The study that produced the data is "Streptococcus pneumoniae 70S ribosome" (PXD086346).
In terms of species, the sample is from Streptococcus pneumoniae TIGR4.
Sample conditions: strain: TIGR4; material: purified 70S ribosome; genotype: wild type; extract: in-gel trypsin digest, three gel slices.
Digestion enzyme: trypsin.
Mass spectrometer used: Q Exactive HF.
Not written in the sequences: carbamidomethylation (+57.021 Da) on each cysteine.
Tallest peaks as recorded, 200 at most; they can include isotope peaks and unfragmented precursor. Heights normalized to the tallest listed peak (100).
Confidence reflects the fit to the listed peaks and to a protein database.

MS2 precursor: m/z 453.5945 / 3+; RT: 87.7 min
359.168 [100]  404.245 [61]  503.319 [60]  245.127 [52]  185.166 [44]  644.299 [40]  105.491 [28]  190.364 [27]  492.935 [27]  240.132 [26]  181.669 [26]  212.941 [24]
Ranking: {"(+26)-FANIGDVIVASVK": "40%"}
Peak labels: 245.127 = b2 | 359.168 = b3 | 404.245 = y4 | 503.319 = y5 | 644.299 = b6